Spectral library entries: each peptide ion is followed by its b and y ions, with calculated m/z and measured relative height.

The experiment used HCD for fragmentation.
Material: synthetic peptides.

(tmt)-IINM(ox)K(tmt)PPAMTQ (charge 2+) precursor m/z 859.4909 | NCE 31
147.076	8	y1
248.124	10	y2
343.254	70	b1
456.338	39	b2
537.841	38	b5 2+
547.254	6	y5
570.381	18	b3
586.367	9	b6 2+
644.307	100	y6
670.412	62	b8 2+
717.417	9	b4
735.932	73	b9 2+
786.456	67	b10 2+
1001.565	14	y7
1074.675	23	b5
1262.643	13	y9
1375.728	15	y10

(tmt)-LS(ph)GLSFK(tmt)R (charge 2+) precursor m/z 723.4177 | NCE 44
175.119	100	y1
343.254	64	b1
468.795	13	y6 2+
532.377	10	y2
679.445	6	y3
766.477	11	y4
936.583	16	y6

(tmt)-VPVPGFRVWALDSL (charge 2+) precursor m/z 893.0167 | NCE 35
219.134	3	y2
329.239	100	b1
426.291	6	b2
491.805	4	b7 2+
525.360	17	b3
634.379	1	b9 2+
669.898	2	b10 2+
679.434	1	b5
726.440	1	b11 2+
783.953	12	b12 2+
827.469	1	b13 2+
1260.674	12	y11
1359.742	1	y12
1456.795	33	y13

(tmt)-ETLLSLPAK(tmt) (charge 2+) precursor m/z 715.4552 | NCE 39
359.213	43	b1
376.276	45	y1
447.313	10	y2
460.260	60	b2
544.366	100	y3
573.345	54	b3
657.450	15	y4
686.429	45	b4
744.482	16	y5
773.461	47	b5
857.566	8	y6
886.545	9	b6
970.650	3	y7
1071.698	3	y8

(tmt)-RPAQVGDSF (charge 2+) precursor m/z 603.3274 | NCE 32
166.086	6	y1
253.118	8	y2
341.714	4	b4 2+
386.271	7	b1
391.248	4	b5 2+
419.758	3	b6 2+
477.272	100	b7 2+
520.788	14	b8 2+
524.235	1	y5
554.361	2	b3
682.420	4	b4
781.488	2	b5
820.384	3	y8
838.510	2	b6
953.537	7	b7
1040.569	1	b8

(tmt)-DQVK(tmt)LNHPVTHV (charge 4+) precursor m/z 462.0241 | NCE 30
118.086	9	y1
255.145	13	y2
276.661	47	y5 2+
345.197	9	b1
356.193	13	y3
431.927	22	b7 3+
455.261	7	y4
465.295	24	b4 2+
473.256	7	b2
497.301	11	b9 3+
521.837	20	b5 2+
530.984	9	b10 3+
552.314	38	y5
576.670	9	b11 3+
578.858	100	b6 2+
647.388	44	b7 2+
745.448	4	b9 2+
795.972	2	b10 2+

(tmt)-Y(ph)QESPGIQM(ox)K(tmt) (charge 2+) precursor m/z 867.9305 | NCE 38
376.276	87	y1
459.768	5	y6 2+
473.200	84	b1
523.311	13	y2
601.258	59	b2
651.370	19	y3
730.301	96	b3
817.333	100	b4
914.386	5	b5
918.528	32	y6
971.407	26	b6
1005.560	14	y7
1084.491	45	b7
1134.603	6	y8
1212.550	31	b8
1262.661	4	y9
1359.585	4	b9

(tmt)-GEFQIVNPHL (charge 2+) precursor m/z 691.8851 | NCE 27
269.161	32	y2
366.214	100	y3
416.234	5	b2
480.257	16	y4
563.303	4	b3
579.325	7	y5
626.338	57	b9 2+
691.361	23	b4
804.445	25	b5
903.514	32	b6
967.536	1	y8
1017.557	71	b7

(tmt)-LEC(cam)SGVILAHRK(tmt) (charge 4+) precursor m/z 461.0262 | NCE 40
266.692	3	y2 2+
335.222	9	y3 2+
343.254	70	b1
370.740	32	y4 2+
376.276	28	y1
427.282	73	y5 2+
472.297	81	b2
483.824	100	y6 2+
532.377	2	y2
533.358	23	y7 2+
561.869	36	y8 2+
605.385	16	y9 2+
632.328	21	b3
669.436	2	y3
685.400	2	y10 2+
719.360	14	b4
740.473	6	y4
776.381	42	b5
853.557	5	y5
875.449	6	b6